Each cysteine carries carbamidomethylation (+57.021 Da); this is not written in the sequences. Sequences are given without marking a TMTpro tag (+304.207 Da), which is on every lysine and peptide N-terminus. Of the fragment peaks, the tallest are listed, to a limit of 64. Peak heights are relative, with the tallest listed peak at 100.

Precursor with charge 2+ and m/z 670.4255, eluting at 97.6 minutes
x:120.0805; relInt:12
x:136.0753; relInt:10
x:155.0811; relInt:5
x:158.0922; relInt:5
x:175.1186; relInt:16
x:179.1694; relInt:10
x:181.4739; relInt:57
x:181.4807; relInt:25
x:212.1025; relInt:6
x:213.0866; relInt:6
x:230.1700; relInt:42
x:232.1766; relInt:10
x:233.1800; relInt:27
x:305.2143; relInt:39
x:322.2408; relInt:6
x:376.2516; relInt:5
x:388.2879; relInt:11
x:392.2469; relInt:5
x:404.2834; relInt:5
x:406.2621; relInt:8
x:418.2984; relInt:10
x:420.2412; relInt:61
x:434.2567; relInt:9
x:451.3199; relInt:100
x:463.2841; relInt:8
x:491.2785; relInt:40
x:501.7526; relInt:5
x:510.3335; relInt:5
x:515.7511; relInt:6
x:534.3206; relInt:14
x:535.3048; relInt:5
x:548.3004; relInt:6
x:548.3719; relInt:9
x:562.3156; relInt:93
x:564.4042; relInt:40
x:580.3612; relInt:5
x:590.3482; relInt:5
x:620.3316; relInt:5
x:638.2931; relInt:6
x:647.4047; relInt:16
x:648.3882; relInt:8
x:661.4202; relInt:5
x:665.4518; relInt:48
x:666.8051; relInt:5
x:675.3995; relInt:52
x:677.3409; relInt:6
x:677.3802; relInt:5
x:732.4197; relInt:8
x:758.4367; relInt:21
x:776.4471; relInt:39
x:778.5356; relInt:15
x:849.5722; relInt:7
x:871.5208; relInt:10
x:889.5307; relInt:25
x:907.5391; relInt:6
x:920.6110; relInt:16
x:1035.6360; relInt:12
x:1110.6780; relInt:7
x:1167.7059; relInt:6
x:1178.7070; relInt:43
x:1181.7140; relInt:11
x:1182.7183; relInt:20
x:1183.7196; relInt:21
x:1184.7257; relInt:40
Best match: DAAITLK
Probability correct: 0.99
Not ruled out: nothing close
Modifications: only the fixed ones | Chemical formula: C48[13C]14H108N10[15N]4O17 | Theoretical neutral mass: 1338.8368 Da | Error: -0.3 ppm | Matched intensity: 55% | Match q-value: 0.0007 | Precursor neutral mass: 1338.836 Da
Ions assigned: 451.3199 = y1+; 562.3156 = b3+; 420.2412 = b1+; 675.3995 = b4+; 665.4518 = y3+; 491.2785 = b2+; 564.4042 = y2+; 776.4471 = b5+; 305.2143 = intact tag; 889.5307 = b6+; 758.4367 = b5-H2O+; 647.4047 = a4+; 920.6110 = y6+; 778.5356 = y4+; 534.3206 = a3+; 871.5208 = b6-H2O+; 463.2841 = a2+; 849.5722 = y5+; 392.2469 = a1+; 661.4202 = prec-H2O++

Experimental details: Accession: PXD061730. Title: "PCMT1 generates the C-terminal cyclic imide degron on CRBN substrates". The study covers Homo sapiens and Mus musculus. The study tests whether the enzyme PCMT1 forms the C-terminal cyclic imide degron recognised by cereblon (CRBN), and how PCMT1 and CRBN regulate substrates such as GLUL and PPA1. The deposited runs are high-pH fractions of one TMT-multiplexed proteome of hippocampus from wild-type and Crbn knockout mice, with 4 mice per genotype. Recorded for this sample: run type: fraction series; material: hippocampus; tmt channels: wild type and Crbn knockout mice (4 each); fraction: 10. Enzyme used for proteolysis: trypsin. Spectra were acquired by HCD fragmentation; the instrument was Orbitrap Eclipse.